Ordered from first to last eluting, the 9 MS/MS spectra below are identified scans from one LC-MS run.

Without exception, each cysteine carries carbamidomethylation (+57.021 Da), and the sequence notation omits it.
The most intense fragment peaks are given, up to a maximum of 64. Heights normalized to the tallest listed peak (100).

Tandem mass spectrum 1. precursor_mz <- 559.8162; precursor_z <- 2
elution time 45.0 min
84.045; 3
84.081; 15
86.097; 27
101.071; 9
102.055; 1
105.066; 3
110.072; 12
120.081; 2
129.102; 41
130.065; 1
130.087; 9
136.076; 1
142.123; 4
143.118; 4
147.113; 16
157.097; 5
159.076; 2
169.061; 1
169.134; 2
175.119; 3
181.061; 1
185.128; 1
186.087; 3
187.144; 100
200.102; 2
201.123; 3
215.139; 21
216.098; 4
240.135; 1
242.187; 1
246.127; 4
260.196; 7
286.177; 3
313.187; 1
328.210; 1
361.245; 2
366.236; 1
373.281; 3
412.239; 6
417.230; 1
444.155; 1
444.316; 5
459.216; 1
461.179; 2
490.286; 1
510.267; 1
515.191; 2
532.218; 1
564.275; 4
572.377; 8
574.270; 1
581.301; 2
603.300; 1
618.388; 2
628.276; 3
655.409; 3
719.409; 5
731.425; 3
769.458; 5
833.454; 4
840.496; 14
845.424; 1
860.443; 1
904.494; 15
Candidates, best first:
* TIANM(ox)GAALIK 99%
Modified residues: oxidation on M5
Intensity explained: 74%
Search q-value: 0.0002
Neutral mass: 1117.618 Da
Fragment assignments:
84.045; 3 "n/a"
84.081; 15 "imm(K-NH3)"
86.097; 27 "imm(L/I)"
101.071; 9 "n/a"
102.055; 1 "n/a"
105.066; 3 "n/a"
110.072; 12 "n/a"
120.081; 2 "n/a"
129.102; 41 "y1-H2O+"
130.065; 1 "n/a"
130.087; 9 "y1-NH3+"
136.076; 1 "n/a"
142.123; 4 "n/a"
143.118; 4 "n/a"
147.113; 16 "y1+"
157.097; 5 "n/a"
159.076; 2 "n/a"
169.061; 1 "n/a"
169.134; 2 "n/a"
175.119; 3 "n/a"
181.061; 1 "n/a"
185.128; 1 "int IA"
186.087; 3 "int AN"
187.144; 100 "a2+"
200.102; 2 "int GAA"
201.123; 3 "n/a"
215.139; 21 "b2+"
216.098; 4 "n/a"
240.135; 1 "n/a"
242.187; 1 "y2-H2O+"
246.127; 4 "n/a"
260.196; 7 "y2+"
286.177; 3 "b3+"
313.187; 1 "int GAAL"
328.210; 1 "n/a"
361.245; 2 "n/a"
366.236; 1 "n/a"
373.281; 3 "y3+"
412.239; 6 "n/a"
417.230; 1 "y8++"
444.155; 1 "n/a"
444.316; 5 "y4+"
459.216; 1 "n/a"
461.179; 2 "n/a"
490.286; 1 "n/a"
510.267; 1 "n/a"
515.191; 2 "n/a"
532.218; 1 "n/a"
564.275; 4 "n/a"
572.377; 8 "y6+"
574.270; 1 "n/a"
581.301; 2 "n/a"
603.300; 1 "n/a"
618.388; 2 "n/a"
628.276; 3 "n/a"
655.409; 3 "y7-CH4SO+"
719.409; 5 "y7+"
731.425; 3 "n/a"
769.458; 5 "y8-CH4SO+"
833.454; 4 "y8+"
840.496; 14 "y9-CH4SO+"
845.424; 1 "n/a"
860.443; 1 "n/a"
904.494; 15 "y9+"

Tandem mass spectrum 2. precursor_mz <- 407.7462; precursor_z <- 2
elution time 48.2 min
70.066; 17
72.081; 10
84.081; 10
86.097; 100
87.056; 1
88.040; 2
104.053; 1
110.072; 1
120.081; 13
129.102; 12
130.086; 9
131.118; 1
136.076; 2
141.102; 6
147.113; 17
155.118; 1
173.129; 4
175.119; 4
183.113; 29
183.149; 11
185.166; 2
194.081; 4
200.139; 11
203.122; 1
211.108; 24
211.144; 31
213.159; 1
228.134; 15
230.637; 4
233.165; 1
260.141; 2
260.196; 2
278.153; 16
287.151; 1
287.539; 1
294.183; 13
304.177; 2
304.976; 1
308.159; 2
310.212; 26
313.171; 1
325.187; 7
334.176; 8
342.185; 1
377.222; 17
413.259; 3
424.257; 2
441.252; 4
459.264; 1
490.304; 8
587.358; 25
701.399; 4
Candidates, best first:
* LNPLVMK 99%
Modified residues: none
Intensity explained: 80%
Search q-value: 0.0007
Neutral mass: 813.478 Da
Fragment assignments:
70.066; 17 "imm(P)"
72.081; 10 "imm(V)"
84.081; 10 "imm(K-NH3)"
86.097; 100 "imm(L/I)"
87.056; 1 "imm(N)"
88.040; 2 "n/a"
104.053; 1 "imm(M)"
110.072; 1 "n/a"
120.081; 13 "n/a"
129.102; 12 "y1-H2O+"
130.086; 9 "y1-NH3+"
131.118; 1 "n/a"
136.076; 2 "n/a"
141.102; 6 "n/a"
147.113; 17 "y1+"
155.118; 1 "n/a"
173.129; 4 "n/a"
175.119; 4 "n/a"
183.113; 29 "n/a"
183.149; 11 "int PL-CO"
185.166; 2 "int LV-CO"
194.081; 4 "n/a"
200.139; 11 "a2+"
203.122; 1 "n/a"
211.108; 24 "b2-NH3+"
211.144; 31 "int PL"
213.159; 1 "int LV"
228.134; 15 "b2+"
230.637; 4 "n/a"
233.165; 1 "n/a"
260.141; 2 "y2-H2O+"
260.196; 2 "n/a"
278.153; 16 "y2+"
287.151; 1 "n/a"
287.539; 1 "n/a"
294.183; 13 "y5++"
304.177; 2 "n/a"
304.976; 1 "n/a"
308.159; 2 "b3-NH3+"
310.212; 26 "int PLV"
313.171; 1 "n/a"
325.187; 7 "b3+"
334.176; 8 "n/a"
342.185; 1 "n/a"
377.222; 17 "y3+"
413.259; 3 "n/a"
424.257; 2 "int NPLV"
441.252; 4 "int PLVM"
459.264; 1 "n/a"
490.304; 8 "y4+"
587.358; 25 "y5+"
701.399; 4 "y6+"

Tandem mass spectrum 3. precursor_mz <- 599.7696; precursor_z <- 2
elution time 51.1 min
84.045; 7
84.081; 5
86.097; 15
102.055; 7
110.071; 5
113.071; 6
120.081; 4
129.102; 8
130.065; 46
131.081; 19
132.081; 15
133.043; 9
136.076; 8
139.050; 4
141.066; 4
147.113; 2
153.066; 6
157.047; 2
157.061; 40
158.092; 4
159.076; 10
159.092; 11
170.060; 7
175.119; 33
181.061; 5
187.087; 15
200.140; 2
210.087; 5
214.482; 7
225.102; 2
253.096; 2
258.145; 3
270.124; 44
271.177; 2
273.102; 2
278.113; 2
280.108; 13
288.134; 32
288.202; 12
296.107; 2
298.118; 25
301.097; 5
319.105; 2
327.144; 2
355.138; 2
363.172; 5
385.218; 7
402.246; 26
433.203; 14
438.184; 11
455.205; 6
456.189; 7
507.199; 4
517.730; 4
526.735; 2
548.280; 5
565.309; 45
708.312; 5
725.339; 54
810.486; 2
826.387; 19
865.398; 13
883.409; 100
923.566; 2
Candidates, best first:
* EWGTCYNIR 99%
Modified residues: only the fixed ones
Intensity explained: 65%
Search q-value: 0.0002
Neutral mass: 1197.525 Da
Fragment assignments:
84.045; 7 "imm(E-H2O)"
84.081; 5 "n/a"
86.097; 15 "imm(L/I)"
102.055; 7 "a1+"
110.071; 5 "n/a"
113.071; 6 "n/a"
120.081; 4 "n/a"
129.102; 8 "n/a"
130.065; 46 "n/a"
131.081; 19 "int GT-CO"
132.081; 15 "n/a"
133.043; 9 "imm(C(cam))"
136.076; 8 "imm(Y)"
139.050; 4 "n/a"
141.066; 4 "int GT-H2O"
147.113; 2 "n/a"
153.066; 6 "n/a"
157.047; 2 "n/a"
157.061; 40 "n/a"
158.092; 4 "y1-NH3+"
159.076; 10 "int GT"
159.092; 11 "imm(W)"
170.060; 7 "n/a"
175.119; 33 "y1+"
181.061; 5 "n/a"
187.087; 15 "n/a"
200.140; 2 "n/a"
210.087; 5 "n/a"
214.482; 7 "n/a"
225.102; 2 "n/a"
253.096; 2 "n/a"
258.145; 3 "n/a"
270.124; 44 "n/a"
271.177; 2 "y2-NH3+"
273.102; 2 "n/a"
278.113; 2 "int YN"
280.108; 13 "n/a"
288.134; 32 "a2+"
288.202; 12 "y2+"
296.107; 2 "n/a"
298.118; 25 "b2-H2O+"
301.097; 5 "int GTC-H2O"
319.105; 2 "int GTC"
327.144; 2 "n/a"
355.138; 2 "b3-H2O+"
363.172; 5 "y5++"
385.218; 7 "y3-NH3+"
402.246; 26 "y3+"
433.203; 14 "y7-H2O++"
438.184; 11 "n/a"
455.205; 6 "n/a"
456.189; 7 "b4-H2O+"
507.199; 4 "n/a"
517.730; 4 "n/a"
526.735; 2 "y8-NH3++"
548.280; 5 "y4-NH3+"
565.309; 45 "y4+"
708.312; 5 "y5-NH3+"
725.339; 54 "y5+"
810.486; 2 "n/a"
826.387; 19 "y6+"
865.398; 13 "y7-H2O+"
883.409; 100 "y7+"
923.566; 2 "n/a"

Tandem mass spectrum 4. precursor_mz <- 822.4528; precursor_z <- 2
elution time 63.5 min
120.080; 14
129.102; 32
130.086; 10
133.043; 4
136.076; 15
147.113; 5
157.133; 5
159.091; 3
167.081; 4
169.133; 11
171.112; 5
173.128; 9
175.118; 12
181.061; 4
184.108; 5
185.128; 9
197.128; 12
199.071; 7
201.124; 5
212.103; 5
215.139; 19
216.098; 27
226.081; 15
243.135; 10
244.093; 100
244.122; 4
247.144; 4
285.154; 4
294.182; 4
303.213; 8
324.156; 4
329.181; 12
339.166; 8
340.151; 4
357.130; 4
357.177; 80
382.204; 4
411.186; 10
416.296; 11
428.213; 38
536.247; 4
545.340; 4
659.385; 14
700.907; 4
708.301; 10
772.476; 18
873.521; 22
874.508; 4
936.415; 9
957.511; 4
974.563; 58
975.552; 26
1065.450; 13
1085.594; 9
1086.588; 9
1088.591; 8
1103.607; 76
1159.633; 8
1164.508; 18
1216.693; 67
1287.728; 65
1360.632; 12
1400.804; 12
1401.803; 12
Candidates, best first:
* NELALETTLNEIRK 99%
Modified residues: none
Intensity explained: 76%
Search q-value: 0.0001
Neutral mass: 1642.891 Da
Fragment assignments:
120.080; 14 "n/a"
129.102; 32 "y1-H2O+"
130.086; 10 "y1-NH3+"
133.043; 4 "n/a"
136.076; 15 "n/a"
147.113; 5 "y1+"
157.133; 5 "int LA-CO"
159.091; 3 "n/a"
167.081; 4 "n/a"
169.133; 11 "n/a"
171.112; 5 "n/a"
173.128; 9 "n/a"
175.118; 12 "n/a"
181.061; 4 "n/a"
184.108; 5 "n/a"
185.128; 9 "int LA"
197.128; 12 "int TL-H2O"
199.071; 7 "n/a"
201.124; 5 "n/a"
212.103; 5 "n/a"
215.139; 19 "int TL"
216.098; 27 "a2+"
226.081; 15 "b2-H2O+"
243.135; 10 "int EL"
244.093; 100 "b2+"
244.122; 4 "n/a"
247.144; 4 "n/a"
285.154; 4 "n/a"
294.182; 4 "n/a"
303.213; 8 "y2+"
324.156; 4 "n/a"
329.181; 12 "a3+"
339.166; 8 "b3-H2O+"
340.151; 4 "b3-NH3+"
357.130; 4 "n/a"
357.177; 80 "b3+"
382.204; 4 "n/a"
411.186; 10 "b4-NH3+"
416.296; 11 "y3+"
428.213; 38 "b4+"
536.247; 4 "n/a"
545.340; 4 "y4+"
659.385; 14 "y5+"
700.907; 4 "y12++"
708.301; 10 "n/a"
772.476; 18 "y6+"
873.521; 22 "y7+"
874.508; 4 "n/a"
936.415; 9 "n/a"
957.511; 4 "n/a"
974.563; 58 "y8+"
975.552; 26 "n/a"
1065.450; 13 "n/a"
1085.594; 9 "y9-H2O+"
1086.588; 9 "y9-NH3+"
1088.591; 8 "n/a"
1103.607; 76 "y9+"
1159.633; 8 "n/a"
1164.508; 18 "n/a"
1216.693; 67 "y10+"
1287.728; 65 "y11+"
1360.632; 12 "n/a"
1400.804; 12 "y12+"
1401.803; 12 "y12+ isotope"

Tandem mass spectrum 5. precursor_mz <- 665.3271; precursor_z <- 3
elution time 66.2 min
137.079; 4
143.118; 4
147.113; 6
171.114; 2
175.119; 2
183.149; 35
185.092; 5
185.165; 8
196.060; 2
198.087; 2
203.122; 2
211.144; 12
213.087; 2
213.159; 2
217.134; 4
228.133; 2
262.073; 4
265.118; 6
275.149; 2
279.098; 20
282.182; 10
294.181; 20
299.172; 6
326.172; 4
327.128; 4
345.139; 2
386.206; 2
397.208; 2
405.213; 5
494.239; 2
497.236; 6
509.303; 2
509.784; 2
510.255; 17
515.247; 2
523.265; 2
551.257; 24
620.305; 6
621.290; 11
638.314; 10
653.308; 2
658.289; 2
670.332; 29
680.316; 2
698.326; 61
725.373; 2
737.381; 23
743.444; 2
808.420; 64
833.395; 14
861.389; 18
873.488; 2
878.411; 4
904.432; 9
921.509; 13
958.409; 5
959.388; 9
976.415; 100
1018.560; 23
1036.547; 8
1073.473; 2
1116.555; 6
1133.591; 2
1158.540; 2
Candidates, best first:
* RYSSGFYDPIAVQSEFK 99%
Modified residues: none
Intensity explained: 88%
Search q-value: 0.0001
Neutral mass: 1992.959 Da
Fragment assignments:
137.079; 4 "n/a"
143.118; 4 "int AV-CO"
147.113; 6 "y1+"
171.114; 2 "int AV"
175.119; 2 "n/a"
183.149; 35 "int PI-CO"
185.092; 5 "int DP-CO"
185.165; 8 "n/a"
196.060; 2 "n/a"
198.087; 2 "n/a"
203.122; 2 "n/a"
211.144; 12 "int PI"
213.087; 2 "int DP"
213.159; 2 "n/a"
217.134; 4 "n/a"
228.133; 2 "int VQ"
262.073; 4 "n/a"
265.118; 6 "n/a"
275.149; 2 "n/a"
279.098; 20 "int YD"
282.182; 10 "int PIA"
294.181; 20 "y2+"
299.172; 6 "int AVQ"
326.172; 4 "int DPI"
327.128; 4 "int QSE-H2O"
345.139; 2 "int QSE"
386.206; 2 "int AVQS"
397.208; 2 "int DPIA"
405.213; 5 "y3-H2O+"
494.239; 2 "b4+"
497.236; 6 "n/a"
509.303; 2 "n/a"
509.784; 2 "y9++"
510.255; 17 "y4+"
515.247; 2 "n/a"
523.265; 2 "a5+"
551.257; 24 "b5+"
620.305; 6 "y5-H2O+"
621.290; 11 "y5-NH3+"
638.314; 10 "y5+"
653.308; 2 "n/a"
658.289; 2 "n/a"
670.332; 29 "a6+"
680.316; 2 "b6-H2O+"
698.326; 61 "b6+"
725.373; 2 "n/a"
737.381; 23 "y6+"
743.444; 2 "n/a"
808.420; 64 "y7+"
833.395; 14 "a7+"
861.389; 18 "b7+"
873.488; 2 "n/a"
878.411; 4 "n/a"
904.432; 9 "n/a"
921.509; 13 "y8+"
958.409; 5 "b8-H2O+"
959.388; 9 "b8-NH3+"
976.415; 100 "b8+"
1018.560; 23 "y9+"
1036.547; 8 "n/a"
1073.473; 2 "b9+"
1116.555; 6 "y10-NH3+"
1133.591; 2 "y10+"
1158.540; 2 "n/a"

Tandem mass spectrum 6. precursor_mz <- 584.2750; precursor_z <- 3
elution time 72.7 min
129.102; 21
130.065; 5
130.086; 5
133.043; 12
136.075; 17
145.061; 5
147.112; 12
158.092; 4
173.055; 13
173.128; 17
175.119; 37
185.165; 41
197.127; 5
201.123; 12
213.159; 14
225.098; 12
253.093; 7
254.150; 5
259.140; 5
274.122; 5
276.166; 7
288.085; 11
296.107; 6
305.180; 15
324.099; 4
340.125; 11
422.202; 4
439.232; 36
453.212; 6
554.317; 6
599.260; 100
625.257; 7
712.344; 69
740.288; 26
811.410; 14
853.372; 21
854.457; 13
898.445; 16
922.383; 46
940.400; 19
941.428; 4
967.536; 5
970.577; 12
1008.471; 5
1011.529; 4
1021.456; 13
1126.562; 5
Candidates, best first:
* DGDLSHDLSVLCYTR 99%
Modified residues: only the fixed ones
Intensity explained: 85%
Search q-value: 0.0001
Neutral mass: 1749.803 Da
Fragment assignments:
129.102; 21 "n/a"
130.065; 5 "n/a"
130.086; 5 "n/a"
133.043; 12 "imm(C(cam))"
136.075; 17 "imm(Y)"
145.061; 5 "a2+"
147.112; 12 "n/a"
158.092; 4 "y1-NH3+"
173.055; 13 "b2+"
173.128; 17 "int LS-CO"
175.119; 37 "y1+"
185.165; 41 "int VL-CO"
197.127; 5 "n/a"
201.123; 12 "int LS"
213.159; 14 "int VL"
225.098; 12 "int SH"
253.093; 7 "int HD"
254.150; 5 "n/a"
259.140; 5 "y2-NH3+"
274.122; 5 "int LC"
276.166; 7 "y2+"
288.085; 11 "b3+"
296.107; 6 "int CY-CO"
305.180; 15 "n/a"
324.099; 4 "int CY"
340.125; 11 "int SHD"
422.202; 4 "y3-NH3+"
439.232; 36 "y3+"
453.212; 6 "int DLSH"
554.317; 6 "n/a"
599.260; 100 "y4+"
625.257; 7 "b6+"
712.344; 69 "y5+"
740.288; 26 "b7+"
811.410; 14 "y6+"
853.372; 21 "b8+"
854.457; 13 "n/a"
898.445; 16 "y7+"
922.383; 46 "b9-H2O+"
940.400; 19 "b9+"
941.428; 4 "n/a"
967.536; 5 "n/a"
970.577; 12 "n/a"
1008.471; 5 "n/a"
1011.529; 4 "y8+"
1021.456; 13 "b10-H2O+"
1126.562; 5 "y9+"

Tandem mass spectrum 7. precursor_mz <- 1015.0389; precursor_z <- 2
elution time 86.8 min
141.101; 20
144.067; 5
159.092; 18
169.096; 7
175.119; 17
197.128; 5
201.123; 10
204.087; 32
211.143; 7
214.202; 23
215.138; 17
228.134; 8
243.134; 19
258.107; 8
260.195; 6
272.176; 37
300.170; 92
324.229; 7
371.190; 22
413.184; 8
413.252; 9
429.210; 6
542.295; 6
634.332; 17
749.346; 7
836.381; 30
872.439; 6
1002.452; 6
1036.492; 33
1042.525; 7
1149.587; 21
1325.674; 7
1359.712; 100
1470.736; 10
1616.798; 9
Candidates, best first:
* LWLEQPILSLSDCDVLK 99%
Modified residues: only the fixed ones
Intensity explained: 76%
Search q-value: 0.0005
Neutral mass: 2028.063 Da
Fragment assignments:
141.101; 20 "n/a"
144.067; 5 "n/a"
159.092; 18 "imm(W)"
169.096; 7 "n/a"
175.119; 17 "n/a"
197.128; 5 "n/a"
201.123; 10 "int LS"
204.087; 32 "n/a"
211.143; 7 "int PI"
214.202; 23 "n/a"
215.138; 17 "int LE-CO"
228.134; 8 "n/a"
243.134; 19 "int LE"
258.107; 8 "int EQ"
260.195; 6 "y2+"
272.176; 37 "a2+"
300.170; 92 "b2+"
324.229; 7 "int PIL"
371.190; 22 "int LEQ"
413.184; 8 "n/a"
413.252; 9 "b3+"
429.210; 6 "int WLE"
542.295; 6 "b4+"
634.332; 17 "y5+"
749.346; 7 "y6+"
836.381; 30 "y7+"
872.439; 6 "n/a"
1002.452; 6 "n/a"
1036.492; 33 "y9+"
1042.525; 7 "n/a"
1149.587; 21 "y10+"
1325.674; 7 "n/a"
1359.712; 100 "y12+"
1470.736; 10 "y13-NH3+"
1616.798; 9 "y14+"

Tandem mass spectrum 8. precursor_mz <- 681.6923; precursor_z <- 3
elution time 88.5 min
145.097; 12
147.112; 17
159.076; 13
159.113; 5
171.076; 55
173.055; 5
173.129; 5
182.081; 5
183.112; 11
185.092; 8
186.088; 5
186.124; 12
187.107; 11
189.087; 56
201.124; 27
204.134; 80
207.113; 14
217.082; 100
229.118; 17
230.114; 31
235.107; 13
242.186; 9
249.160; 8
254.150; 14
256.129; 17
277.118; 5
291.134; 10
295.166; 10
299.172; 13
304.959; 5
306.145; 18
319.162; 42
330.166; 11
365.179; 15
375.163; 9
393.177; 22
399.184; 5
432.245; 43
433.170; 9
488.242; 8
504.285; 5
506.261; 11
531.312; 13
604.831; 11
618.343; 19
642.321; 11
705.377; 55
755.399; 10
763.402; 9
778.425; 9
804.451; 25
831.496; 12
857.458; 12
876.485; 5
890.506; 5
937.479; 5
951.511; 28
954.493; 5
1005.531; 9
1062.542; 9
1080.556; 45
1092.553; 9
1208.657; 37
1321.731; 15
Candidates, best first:
* TDLSAAYIKEFVSSVLDGK 99%
Modified residues: none
Intensity explained: 76%
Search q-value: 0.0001
Neutral mass: 2042.055 Da
Fragment assignments:
145.097; 12 "n/a"
147.112; 17 "y1+"
159.076; 13 "int SA"
159.113; 5 "n/a"
171.076; 55 "n/a"
173.055; 5 "int DG"
173.129; 5 "int LS-CO"
182.081; 5 "n/a"
183.112; 11 "int LS-H2O"
185.092; 8 "n/a"
186.088; 5 "n/a"
186.124; 12 "y2-H2O+"
187.107; 11 "y2-NH3+"
189.087; 56 "a2+"
201.124; 27 "int LS"
204.134; 80 "y2+"
207.113; 14 "int AY-CO"
217.082; 100 "b2+"
229.118; 17 "int DL"
230.114; 31 "int SAA"
235.107; 13 "int AY"
242.186; 9 "int IK"
249.160; 8 "n/a"
254.150; 14 "n/a"
256.129; 17 "n/a"
277.118; 5 "int EF"
291.134; 10 "n/a"
295.166; 10 "n/a"
299.172; 13 "n/a"
304.959; 5 "n/a"
306.145; 18 "int AAY"
319.162; 42 "y3+"
330.166; 11 "b3+"
365.179; 15 "n/a"
375.163; 9 "n/a"
393.177; 22 "int SAAY"
399.184; 5 "b4-H2O+"
432.245; 43 "y4+"
433.170; 9 "n/a"
488.242; 8 "b5+"
504.285; 5 "int KEFV"
506.261; 11 "n/a"
531.312; 13 "y5+"
604.831; 11 "y11++"
618.343; 19 "y6+"
642.321; 11 "n/a"
705.377; 55 "y7+"
755.399; 10 "n/a"
763.402; 9 "n/a"
778.425; 9 "y14++"
804.451; 25 "y8+"
831.496; 12 "n/a"
857.458; 12 "y16++"
876.485; 5 "n/a"
890.506; 5 "n/a"
937.479; 5 "n/a"
951.511; 28 "y9+"
954.493; 5 "n/a"
1005.531; 9 "n/a"
1062.542; 9 "y10-H2O+"
1080.556; 45 "y10+"
1092.553; 9 "b10+"
1208.657; 37 "y11+"
1321.731; 15 "y12+"

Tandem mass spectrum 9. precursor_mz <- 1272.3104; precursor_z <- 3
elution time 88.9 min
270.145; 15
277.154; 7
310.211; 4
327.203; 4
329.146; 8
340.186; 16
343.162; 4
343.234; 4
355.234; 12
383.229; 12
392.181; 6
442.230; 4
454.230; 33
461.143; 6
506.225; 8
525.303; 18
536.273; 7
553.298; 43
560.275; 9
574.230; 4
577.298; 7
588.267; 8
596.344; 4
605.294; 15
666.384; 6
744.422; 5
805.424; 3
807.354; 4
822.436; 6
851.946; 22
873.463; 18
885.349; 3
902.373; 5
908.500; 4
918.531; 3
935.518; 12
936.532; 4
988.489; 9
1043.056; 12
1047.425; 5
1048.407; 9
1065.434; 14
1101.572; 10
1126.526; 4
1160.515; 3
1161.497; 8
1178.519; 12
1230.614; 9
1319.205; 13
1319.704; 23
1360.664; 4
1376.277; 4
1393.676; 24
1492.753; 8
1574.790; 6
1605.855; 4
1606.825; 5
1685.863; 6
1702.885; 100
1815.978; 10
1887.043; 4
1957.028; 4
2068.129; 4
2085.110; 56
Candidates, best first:
* YLDNVSDEEIPELNVPTAIPLVYELDENMRPVK 99%
Modified residues: none
Intensity explained: 81%
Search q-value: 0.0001
Neutral mass: 3813.909 Da
Fragment assignments:
270.145; 15 "int PTA"
277.154; 7 "b2+"
310.211; 4 "int PLV"
327.203; 4 "int LNV"
329.146; 8 "int DNV"
340.186; 16 "int EIP"
343.162; 4 "int LDN"
343.234; 4 "y3+"
355.234; 12 "n/a"
383.229; 12 "int PTAI"
392.181; 6 "b3+"
442.230; 4 "int LDNV"
454.230; 33 "int PELN"
461.143; 6 "n/a"
506.225; 8 "b4+"
525.303; 18 "n/a"
536.273; 7 "n/a"
553.298; 43 "int PELNV"
560.275; 9 "n/a"
574.230; 4 "n/a"
577.298; 7 "a5+"
588.267; 8 "b5-NH3+"
596.344; 4 "n/a"
605.294; 15 "b5+"
666.384; 6 "n/a"
744.422; 5 "y6+"
805.424; 3 "n/a"
807.354; 4 "b7+"
822.436; 6 "n/a"
851.946; 22 "y14++"
873.463; 18 "y7+"
885.349; 3 "n/a"
902.373; 5 "n/a"
908.500; 4 "y15++"
918.531; 3 "n/a"
935.518; 12 "n/a"
936.532; 4 "n/a"
988.489; 9 "y8+"
1043.056; 12 "y18++"
1047.425; 5 "b9-H2O+"
1048.407; 9 "b9-NH3+"
1065.434; 14 "b9+"
1101.572; 10 "y9+"
1126.526; 4 "n/a"
1160.515; 3 "b10-H2O+"
1161.497; 8 "b10-NH3+"
1178.519; 12 "b10+"
1230.614; 9 "y10+"
1319.205; 13 "y23++"
1319.704; 23 "y23++ isotope"
1360.664; 4 "n/a"
1376.277; 4 "n/a"
1393.676; 24 "y11+"
1492.753; 8 "y12+"
1574.790; 6 "n/a"
1605.855; 4 "n/a"
1606.825; 5 "n/a"
1685.863; 6 "y14-NH3+"
1702.885; 100 "y14+"
1815.978; 10 "y15+"
1887.043; 4 "n/a"
1957.028; 4 "n/a"
2068.129; 4 "n/a"
2085.110; 56 "y18+"

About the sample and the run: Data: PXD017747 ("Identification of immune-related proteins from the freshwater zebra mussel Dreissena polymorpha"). Sample source (organism): Dreissena polymorpha. Protein digestion was performed with trypsin. Instrument for these spectra: Q Exactive HF.